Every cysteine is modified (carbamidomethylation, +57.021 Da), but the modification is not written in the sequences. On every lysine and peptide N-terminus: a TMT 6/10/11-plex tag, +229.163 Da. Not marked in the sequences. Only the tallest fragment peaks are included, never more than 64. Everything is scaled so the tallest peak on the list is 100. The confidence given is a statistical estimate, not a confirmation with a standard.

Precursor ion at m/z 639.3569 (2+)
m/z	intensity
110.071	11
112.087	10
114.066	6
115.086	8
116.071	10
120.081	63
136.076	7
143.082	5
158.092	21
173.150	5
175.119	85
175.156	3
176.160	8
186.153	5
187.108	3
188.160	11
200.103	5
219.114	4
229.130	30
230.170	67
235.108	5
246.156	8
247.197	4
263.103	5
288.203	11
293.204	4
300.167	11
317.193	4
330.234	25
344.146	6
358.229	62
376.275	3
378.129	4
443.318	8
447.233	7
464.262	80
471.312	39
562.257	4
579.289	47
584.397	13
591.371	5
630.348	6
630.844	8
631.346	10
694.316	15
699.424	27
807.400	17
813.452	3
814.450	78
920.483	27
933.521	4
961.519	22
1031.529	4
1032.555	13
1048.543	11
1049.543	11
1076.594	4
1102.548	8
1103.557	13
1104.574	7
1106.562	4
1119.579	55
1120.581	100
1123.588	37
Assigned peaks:
  175.119 y1 +R
  246.156 y2 +A
  317.193 y3 +A
  464.262 y4 +F
  579.289 y5 +D
  694.316 y6 +N[Deamidated]
  807.400 y7 +I
  920.483 y8 +L
  358.229 b1 +Q
  471.312 b2 +L
  584.397 b3 +I
  699.424 b4 +N[Deamidated]
  814.450 b5 +D
  961.519 b6 +F
  1032.555 b7 +A
  158.092 y1-NH3
  229.130 y2-NH3
  300.167 y3-NH3
  447.233 y4-NH3
  562.257 y5-NH3
  330.234 a1
  443.318 a2
  933.521 a6
  630.348 parent-H2O²⁺
  630.844 parent-NH3²⁺
  115.086 int. AA-CO
  143.082 int. AA
  219.114 int. FA
  235.108 int. DF-CO
  263.103 int. DF
  344.146 int. IN[Deamidated]D
  378.129 int. N[Deamidated]DF
  112.087 Imm-R-NH3
  120.081 Imm-F
  230.170 whole tag
  631.346 parent-NH3²⁺ iso1
What it could be:
1. QLIN[Deamidated]DFAAR (0.99)
Formula: C54[13C]4H93N14[15N]O17; Error: +1.1 ppm; Order not shown by the fragments: none

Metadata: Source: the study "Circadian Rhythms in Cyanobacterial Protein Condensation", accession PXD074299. The biological source of the sample is Synechococcus elongatus PCC 7942 = FACHB-805. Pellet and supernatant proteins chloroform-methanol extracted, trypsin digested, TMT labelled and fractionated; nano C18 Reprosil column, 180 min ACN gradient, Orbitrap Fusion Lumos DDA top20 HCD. Sample conditions: strain: PCC 7942; time: dawn; extract: insoluble pellet fraction. Peptides were produced with trypsin as the protease. The mass spectrometer used was Orbitrap Fusion Lumos, with HCD as the fragmentation method.